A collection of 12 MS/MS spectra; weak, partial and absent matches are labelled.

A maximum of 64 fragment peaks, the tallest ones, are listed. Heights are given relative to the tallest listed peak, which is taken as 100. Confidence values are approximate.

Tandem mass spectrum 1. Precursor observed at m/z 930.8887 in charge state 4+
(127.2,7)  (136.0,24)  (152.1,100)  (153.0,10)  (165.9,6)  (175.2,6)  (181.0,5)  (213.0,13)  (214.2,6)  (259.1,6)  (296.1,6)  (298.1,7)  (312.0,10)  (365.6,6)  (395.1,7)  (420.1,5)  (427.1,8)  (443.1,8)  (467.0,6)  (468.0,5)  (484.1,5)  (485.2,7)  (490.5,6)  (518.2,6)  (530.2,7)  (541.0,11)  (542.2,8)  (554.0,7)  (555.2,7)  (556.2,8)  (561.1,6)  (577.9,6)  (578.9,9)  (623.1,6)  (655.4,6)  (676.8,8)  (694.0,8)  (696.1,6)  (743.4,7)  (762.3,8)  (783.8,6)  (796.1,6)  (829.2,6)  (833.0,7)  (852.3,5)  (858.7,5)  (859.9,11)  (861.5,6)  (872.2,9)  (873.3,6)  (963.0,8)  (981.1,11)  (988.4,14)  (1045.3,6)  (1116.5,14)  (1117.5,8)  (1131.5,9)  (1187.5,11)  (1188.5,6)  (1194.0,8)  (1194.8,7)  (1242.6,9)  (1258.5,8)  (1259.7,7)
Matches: unidentified

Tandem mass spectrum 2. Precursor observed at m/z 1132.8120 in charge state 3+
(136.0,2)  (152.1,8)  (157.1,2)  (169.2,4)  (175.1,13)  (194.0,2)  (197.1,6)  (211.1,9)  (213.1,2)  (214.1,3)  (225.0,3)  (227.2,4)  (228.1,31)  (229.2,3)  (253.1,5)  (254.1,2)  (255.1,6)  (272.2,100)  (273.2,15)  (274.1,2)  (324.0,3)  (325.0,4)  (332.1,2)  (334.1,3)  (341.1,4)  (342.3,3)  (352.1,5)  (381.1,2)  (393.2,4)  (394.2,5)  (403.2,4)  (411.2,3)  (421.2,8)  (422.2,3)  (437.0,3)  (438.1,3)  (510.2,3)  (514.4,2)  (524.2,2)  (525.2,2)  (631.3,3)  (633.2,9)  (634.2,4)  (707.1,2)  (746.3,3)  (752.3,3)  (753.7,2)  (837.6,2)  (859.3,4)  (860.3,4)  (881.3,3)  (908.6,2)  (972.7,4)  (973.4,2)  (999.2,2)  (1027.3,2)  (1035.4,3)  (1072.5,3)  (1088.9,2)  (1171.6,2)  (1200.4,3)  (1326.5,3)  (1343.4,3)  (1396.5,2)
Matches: {"VQIPVSHPDPEPVSDNEDDS[+79.9663]YDEEVHDPR": "75%", "VQIPVSHPDPEPVS[+79.9663]DNEDDSYDEEVHDPR": "20%"}
Organism: Mus musculus
Matched peaks (top candidate):
- y(1), 175.1
- y(2), 272.2
- y(3)^2, 194.0
- y(4), 524.2
- y(6), 752.3
- y(7), 881.3
- y(10), 1326.5
- b(2), 228.1
- b(3), 341.1
- b(4), 438.1
- b(7)^2, 381.1
- b(9), 973.4
- y(1)-H2O, 157.1
- y(2)-NH3, 255.1
- y(11)-H3PO4, 1343.4
- b(2)-NH3, 211.1
- b(4)-NH3, 421.2
- a(11), 1171.6
- y(15)-H2O^3 or y(15)-NH3^3, 633.2
- imm. Y, 136.0
- b(4)-NH3 M+1, 422.2

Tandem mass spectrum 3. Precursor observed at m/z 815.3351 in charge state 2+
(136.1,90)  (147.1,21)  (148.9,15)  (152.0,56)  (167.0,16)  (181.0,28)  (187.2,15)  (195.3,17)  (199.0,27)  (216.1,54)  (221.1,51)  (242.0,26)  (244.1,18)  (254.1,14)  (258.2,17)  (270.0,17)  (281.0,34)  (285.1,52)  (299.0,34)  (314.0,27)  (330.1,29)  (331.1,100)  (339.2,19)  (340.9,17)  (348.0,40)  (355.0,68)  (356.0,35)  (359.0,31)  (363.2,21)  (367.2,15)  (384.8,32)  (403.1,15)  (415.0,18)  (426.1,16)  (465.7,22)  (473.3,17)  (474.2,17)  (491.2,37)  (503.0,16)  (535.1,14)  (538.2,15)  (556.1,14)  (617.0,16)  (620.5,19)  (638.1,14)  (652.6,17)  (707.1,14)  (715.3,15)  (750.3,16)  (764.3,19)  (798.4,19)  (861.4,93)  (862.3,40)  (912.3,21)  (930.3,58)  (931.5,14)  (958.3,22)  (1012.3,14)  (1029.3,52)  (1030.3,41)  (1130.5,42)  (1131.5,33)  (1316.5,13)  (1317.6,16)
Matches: {"SQDATVS[+79.9663]PGSEQSEK": "99%"}
Mass error: -0.6 ppm | Organism: Mus musculus
Matched peaks:
- y(1), 147.1
- y(3), 363.2
- y(4), 491.2
- y(5), 620.5
- y(6), 707.1
- y(7), 764.3
- y(8), 861.4
- b(2), 216.1
- b(3), 331.1
- b(5), 503.0
- y(4)-NH3, 474.2
- y(9)-H3PO4, 930.3
- y(9)-H3PO4^2, 465.7
- y(10)-H3PO4, 1029.3
- y(11)-H3PO4, 1130.5
- y(13)-H3PO4, 1316.5
- b(2)-NH3, 199.0
- b(3)-NH3, 314.0
- b(10)-H3PO4, 912.3
- y(8) M+1, 862.3
- y(9)-H3PO4 M+1, 931.5
- y(10)-H3PO4 M+1, 1030.3
- y(11)-H3PO4 M+1, 1131.5

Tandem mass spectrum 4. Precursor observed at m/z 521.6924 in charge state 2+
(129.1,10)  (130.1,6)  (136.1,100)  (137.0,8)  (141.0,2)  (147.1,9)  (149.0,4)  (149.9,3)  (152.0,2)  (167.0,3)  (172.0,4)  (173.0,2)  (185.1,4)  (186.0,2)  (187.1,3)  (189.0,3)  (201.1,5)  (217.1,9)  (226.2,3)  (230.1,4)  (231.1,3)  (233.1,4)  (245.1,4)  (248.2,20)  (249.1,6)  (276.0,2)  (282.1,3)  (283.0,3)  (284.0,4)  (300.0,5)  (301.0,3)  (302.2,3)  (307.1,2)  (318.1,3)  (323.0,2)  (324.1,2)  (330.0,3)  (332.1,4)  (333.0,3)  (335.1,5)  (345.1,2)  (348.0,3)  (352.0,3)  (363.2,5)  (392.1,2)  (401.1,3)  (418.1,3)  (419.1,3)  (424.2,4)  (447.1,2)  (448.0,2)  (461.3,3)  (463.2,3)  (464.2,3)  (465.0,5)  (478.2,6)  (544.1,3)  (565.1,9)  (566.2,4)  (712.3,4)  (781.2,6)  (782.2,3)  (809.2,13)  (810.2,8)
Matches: {"YS[+79.9663]FSDDTK": "99%"}
Mass error: +1.0 ppm | Organism: Mus musculus
Matched peaks:
- y(1), 147.1
- y(2), 248.2
- y(3), 363.2
- y(6), 712.3
- y(1)-H2O, 129.1
- y(7)-H3PO4, 781.2
- b(2)-H3PO4, 233.1
- b(4) or y(5), 565.1
- y(7)-H3PO4 M+1, 782.2

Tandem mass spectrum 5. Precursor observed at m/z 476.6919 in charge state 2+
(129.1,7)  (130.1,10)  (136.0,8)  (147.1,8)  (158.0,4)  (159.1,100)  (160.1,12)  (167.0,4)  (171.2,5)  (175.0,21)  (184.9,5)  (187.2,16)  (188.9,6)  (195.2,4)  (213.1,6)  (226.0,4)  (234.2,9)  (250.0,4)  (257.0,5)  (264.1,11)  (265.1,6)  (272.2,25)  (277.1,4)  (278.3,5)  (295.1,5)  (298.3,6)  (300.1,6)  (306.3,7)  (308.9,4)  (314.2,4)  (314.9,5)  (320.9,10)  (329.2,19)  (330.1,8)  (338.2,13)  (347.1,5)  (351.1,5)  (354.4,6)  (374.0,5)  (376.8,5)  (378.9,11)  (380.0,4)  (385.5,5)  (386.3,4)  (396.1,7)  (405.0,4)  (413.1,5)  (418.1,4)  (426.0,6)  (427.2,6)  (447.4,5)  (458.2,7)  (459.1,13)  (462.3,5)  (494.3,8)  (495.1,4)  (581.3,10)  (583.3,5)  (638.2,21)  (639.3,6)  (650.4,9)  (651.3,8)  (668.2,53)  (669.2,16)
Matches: {"SVSSS[+79.9663]SYR": "25%", "SVSS[+79.9663]SSYR": "25%", "SVS[+79.9663]SSSYR": "20%", "SVSSSS[+79.9663]YR": "20%"}
Organism: Mus musculus
Matched peaks (top candidate):
- y(1), 175.0
- y(2), 338.2
- b(2), 187.2
- y(4)-H3PO4, 494.3
- y(5)-H3PO4, 581.3
- y(6)-H3PO4, 668.2
- a(2), 159.1
- imm. Y, 136.0
- y(6)-H3PO4 M+1, 669.2

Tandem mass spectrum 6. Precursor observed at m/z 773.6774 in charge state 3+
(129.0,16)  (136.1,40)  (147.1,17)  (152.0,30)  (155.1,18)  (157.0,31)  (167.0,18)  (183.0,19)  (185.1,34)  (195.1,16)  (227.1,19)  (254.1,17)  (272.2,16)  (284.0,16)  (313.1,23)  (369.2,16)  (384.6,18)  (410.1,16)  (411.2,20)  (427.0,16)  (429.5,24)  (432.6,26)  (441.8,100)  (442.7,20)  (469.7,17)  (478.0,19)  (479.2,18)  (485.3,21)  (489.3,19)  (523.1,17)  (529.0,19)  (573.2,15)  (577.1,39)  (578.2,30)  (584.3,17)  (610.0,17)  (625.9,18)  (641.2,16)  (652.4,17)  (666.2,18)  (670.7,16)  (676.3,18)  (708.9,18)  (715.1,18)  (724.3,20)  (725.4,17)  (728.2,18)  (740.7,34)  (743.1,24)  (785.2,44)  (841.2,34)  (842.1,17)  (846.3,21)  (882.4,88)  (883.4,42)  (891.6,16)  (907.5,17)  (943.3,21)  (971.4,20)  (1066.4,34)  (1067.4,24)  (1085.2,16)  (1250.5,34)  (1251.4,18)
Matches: {"SRS[+79.9663]PS[+79.9663]PSPLPSPSPGSGPSAGPR": "40%", "SRS[+79.9663]PSPS[+79.9663]PLPSPSPGSGPSAGPR": "35%", "S[+79.9663]RSPS[+79.9663]PSPLPSPSPGSGPSAGPR": "5%", "S[+79.9663]RSPSPS[+79.9663]PLPSPSPGSGPSAGPR": "5%"}
Organism: Mus musculus
Matched peaks (top candidate):
- y(2), 272.2
- y(6), 584.3
- y(7), 641.2
- y(8), 728.2
- y(9), 785.2
- y(10), 882.4
- y(10)^2, 441.8
- y(11)^2, 485.3
- y(12), 1066.4
- y(14), 1250.5
- y(14)^2, 625.9
- b(3), 411.2
- y(2)-H2O, 254.1
- b(2)-NH3, 227.1
- b(3)-H3PO4, 313.1
- b(4)-H3PO4, 410.1
- b(7)-H2O, 841.2
- b(9)-H3PO4, 971.4
- y(1)-H2O or b(3)-H3PO4^2, 157.0
- y(13)^2 or b(5)-H3PO4, 577.1
- precursor-H3PO4^3, 740.7
- b(7)-H2O M+1, 842.1
- y(10) M+1, 883.4
- y(12) M+1, 1067.4
- y(14) M+1, 1251.4

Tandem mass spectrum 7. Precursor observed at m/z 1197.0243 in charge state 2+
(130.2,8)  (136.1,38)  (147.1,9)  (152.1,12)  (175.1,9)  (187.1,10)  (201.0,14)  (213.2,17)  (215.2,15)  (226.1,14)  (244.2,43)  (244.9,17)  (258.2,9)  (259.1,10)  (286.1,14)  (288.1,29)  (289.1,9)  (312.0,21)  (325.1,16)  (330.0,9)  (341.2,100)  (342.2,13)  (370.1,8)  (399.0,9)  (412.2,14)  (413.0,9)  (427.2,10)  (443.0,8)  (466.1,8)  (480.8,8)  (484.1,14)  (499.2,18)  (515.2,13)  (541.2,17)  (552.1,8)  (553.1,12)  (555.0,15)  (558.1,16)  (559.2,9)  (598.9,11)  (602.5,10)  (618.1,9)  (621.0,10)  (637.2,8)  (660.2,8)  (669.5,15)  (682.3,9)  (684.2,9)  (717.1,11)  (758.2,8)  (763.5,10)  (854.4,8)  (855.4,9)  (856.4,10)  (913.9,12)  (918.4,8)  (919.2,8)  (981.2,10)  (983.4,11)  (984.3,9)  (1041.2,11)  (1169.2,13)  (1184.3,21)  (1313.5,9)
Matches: {"DVAEGNVS[+79.9663]DLEAEEEVQSAPPK": "99%"}
Mass error: +0.9 ppm | Organism: Mus musculus
Matched peaks:
- y(1), 147.1
- y(2), 244.2
- y(3), 341.2
- y(4), 412.2
- y(5), 499.2
- y(8), 855.4
- y(12), 1313.5
- b(2), 215.2
- b(3), 286.1
- y(2)-H2O, 226.1
- a(2), 187.1
- a(3), 258.2

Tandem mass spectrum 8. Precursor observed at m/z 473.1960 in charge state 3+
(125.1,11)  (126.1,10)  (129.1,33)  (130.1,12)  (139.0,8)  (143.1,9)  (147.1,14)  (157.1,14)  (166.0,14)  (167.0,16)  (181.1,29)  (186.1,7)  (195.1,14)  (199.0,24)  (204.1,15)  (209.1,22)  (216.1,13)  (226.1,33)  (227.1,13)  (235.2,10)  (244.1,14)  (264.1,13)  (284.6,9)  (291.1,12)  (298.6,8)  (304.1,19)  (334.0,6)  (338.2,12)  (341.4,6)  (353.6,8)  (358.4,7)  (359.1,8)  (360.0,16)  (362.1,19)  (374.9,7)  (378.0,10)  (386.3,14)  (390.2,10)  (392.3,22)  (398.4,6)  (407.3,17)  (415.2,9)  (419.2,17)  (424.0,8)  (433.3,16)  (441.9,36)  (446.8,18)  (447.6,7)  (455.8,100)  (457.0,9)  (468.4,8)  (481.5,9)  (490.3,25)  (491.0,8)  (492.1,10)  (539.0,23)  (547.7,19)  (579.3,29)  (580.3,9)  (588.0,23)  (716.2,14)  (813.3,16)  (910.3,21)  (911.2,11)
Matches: {"ENPPS[+79.9663]PHSNSSGK": "99%"}
Mass error: -0.6 ppm | Organism: Mus musculus
Matched peaks:
- y(1), 147.1
- y(2), 204.1
- y(3), 291.1
- y(5), 492.1
- y(6), 579.3
- y(7), 716.2
- y(7)^2, 358.4
- y(8), 813.3
- y(8)^2, 407.3
- y(9)^2, 491.0
- b(2), 244.1
- y(1)-H2O, 129.1
- y(2)-H2O, 186.1
- y(9)-H3PO4^2, 441.9
- b(2)-H2O, 226.1
- a(2), 216.1
- y(6) M+1, 580.3

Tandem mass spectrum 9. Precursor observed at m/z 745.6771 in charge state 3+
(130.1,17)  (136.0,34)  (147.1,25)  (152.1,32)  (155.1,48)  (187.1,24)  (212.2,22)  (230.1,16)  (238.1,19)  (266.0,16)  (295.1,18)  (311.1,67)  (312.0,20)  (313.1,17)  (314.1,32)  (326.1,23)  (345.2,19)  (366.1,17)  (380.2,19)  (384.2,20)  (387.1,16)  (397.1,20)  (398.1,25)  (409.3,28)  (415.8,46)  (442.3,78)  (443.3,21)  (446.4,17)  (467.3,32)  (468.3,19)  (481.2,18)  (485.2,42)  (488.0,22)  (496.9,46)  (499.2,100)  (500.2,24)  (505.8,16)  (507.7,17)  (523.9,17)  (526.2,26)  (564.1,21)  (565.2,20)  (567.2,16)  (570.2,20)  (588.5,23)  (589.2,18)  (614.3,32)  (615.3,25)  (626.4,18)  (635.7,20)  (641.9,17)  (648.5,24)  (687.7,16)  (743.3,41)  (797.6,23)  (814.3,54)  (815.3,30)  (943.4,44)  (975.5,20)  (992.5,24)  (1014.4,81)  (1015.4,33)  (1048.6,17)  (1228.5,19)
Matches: {"S[+79.9663]LQSQPGTQTLAEAEDGPPTK": "70%", "SLQS[+79.9663]QPGTQTLAEAEDGPPTK": "15%", "SLQSQPGT[+79.9663]QTLAEAEDGPPTK": "10%"}
Organism: Mus musculus
Matched peaks (top candidate):
- y(1), 147.1
- y(3), 345.2
- y(4), 442.3
- y(5), 499.2
- y(6), 614.3
- y(7), 743.3
- y(8), 814.3
- y(9), 943.4
- y(10), 1014.4
- y(10)^2, 507.7
- y(11)^2, 564.1
- y(12), 1228.5
- b(3), 409.3
- y(2)-H2O, 230.1
- y(5)-H2O, 481.2
- b(3)-H3PO4, 311.1
- b(4)-H3PO4, 398.1
- b(5)-H3PO4, 526.2
- b(10)-H3PO4^2, 505.8
- y(4) M+1, 443.3
- y(5) M+1, 500.2
- y(8) M+1, 815.3
- y(10) M+1, 1015.4

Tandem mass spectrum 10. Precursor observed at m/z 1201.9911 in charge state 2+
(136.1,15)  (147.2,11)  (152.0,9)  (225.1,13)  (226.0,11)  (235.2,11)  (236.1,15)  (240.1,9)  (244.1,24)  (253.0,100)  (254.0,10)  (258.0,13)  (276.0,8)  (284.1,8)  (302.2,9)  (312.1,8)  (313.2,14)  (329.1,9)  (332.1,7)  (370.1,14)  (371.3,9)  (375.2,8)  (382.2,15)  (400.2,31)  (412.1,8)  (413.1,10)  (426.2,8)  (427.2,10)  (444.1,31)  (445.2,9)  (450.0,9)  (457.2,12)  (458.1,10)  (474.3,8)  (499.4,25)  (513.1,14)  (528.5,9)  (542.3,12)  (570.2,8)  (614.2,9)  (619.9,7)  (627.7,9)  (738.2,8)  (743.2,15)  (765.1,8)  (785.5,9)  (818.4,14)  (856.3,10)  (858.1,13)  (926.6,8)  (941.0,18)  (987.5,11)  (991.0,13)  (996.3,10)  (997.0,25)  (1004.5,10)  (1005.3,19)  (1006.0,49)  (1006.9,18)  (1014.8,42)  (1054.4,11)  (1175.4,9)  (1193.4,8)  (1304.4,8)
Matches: unidentified

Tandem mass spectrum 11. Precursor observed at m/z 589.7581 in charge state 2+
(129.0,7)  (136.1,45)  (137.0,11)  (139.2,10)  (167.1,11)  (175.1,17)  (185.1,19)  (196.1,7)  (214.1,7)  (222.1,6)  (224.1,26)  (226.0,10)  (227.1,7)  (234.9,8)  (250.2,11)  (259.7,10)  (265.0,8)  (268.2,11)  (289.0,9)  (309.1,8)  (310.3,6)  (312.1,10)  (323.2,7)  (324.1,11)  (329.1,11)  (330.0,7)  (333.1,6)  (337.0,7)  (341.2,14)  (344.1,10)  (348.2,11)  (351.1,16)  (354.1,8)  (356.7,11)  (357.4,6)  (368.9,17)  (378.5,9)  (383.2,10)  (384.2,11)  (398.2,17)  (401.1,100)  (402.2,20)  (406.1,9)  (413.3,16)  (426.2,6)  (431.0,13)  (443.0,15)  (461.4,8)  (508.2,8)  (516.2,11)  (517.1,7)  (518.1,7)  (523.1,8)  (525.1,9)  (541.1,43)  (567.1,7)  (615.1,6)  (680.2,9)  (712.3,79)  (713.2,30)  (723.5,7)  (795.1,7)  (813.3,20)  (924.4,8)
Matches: {"S[+79.9663]PTTPVDPER": "75%", "SPT[+79.9663]TPVDPER": "15%", "SPTT[+79.9663]PVDPER": "10%"}
Organism: Mus musculus
Matched peaks (top candidate):
- y(1), 175.1
- y(3), 401.1
- y(4), 516.2
- y(5), 615.1
- y(6), 712.3
- y(6)^2, 356.7
- y(7), 813.3
- b(2), 265.0
- b(2)-H3PO4, 167.1
- b(3)-H3PO4, 268.2
- b(7)-H3PO4, 680.2
- precursor-H3PO4^2, 541.1
- y(3) M+1, 402.2
- y(6) M+1, 713.2

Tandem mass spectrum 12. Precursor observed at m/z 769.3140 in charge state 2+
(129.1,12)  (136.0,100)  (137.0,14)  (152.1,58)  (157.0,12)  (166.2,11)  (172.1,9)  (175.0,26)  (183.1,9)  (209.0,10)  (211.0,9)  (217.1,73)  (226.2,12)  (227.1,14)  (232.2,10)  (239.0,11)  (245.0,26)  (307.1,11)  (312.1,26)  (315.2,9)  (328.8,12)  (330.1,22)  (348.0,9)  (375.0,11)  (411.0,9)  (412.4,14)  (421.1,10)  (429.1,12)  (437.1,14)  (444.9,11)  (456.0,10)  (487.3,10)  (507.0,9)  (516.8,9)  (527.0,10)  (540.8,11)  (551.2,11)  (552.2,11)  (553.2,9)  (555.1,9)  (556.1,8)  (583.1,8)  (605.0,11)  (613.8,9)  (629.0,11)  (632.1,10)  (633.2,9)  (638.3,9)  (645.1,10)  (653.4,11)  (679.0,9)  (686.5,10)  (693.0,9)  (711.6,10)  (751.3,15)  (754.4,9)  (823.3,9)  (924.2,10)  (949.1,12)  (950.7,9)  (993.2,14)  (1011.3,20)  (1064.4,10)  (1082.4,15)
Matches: {"MLLASTS[+79.9663]SDDFDR": "55%", "MLLAS[+79.9663]TSSDDFDR": "20%", "MLLAST[+79.9663]SSDDFDR": "20%", "MLLASTSS[+79.9663]DDFDR": "10%"}
Organism: Mus musculus
Matched peaks (top candidate):
- y(1), 175.0
- y(3), 437.1
- y(4), 552.2
- y(6), 754.4
- y(9)^2, 555.1
- b(2), 245.0
- b(4), 429.1
- y(1)-H2O, 157.0
- y(7)-H3PO4, 823.3
- y(9)-H3PO4, 1011.3
- y(10)-H3PO4, 1082.4
- b(2)-H2O, 227.1
- a(2), 217.1
- a(3), 330.1

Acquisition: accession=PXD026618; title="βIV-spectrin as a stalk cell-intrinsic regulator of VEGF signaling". The sample was sourced from Mus musculus. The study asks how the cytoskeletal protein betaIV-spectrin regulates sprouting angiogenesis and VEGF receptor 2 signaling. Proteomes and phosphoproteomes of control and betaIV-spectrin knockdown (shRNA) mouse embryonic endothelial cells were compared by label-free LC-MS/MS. Note that the instrument was Orbitrap Fusion Lumos. Fragments were measured at unit resolution, so match them within 0.5 m/z.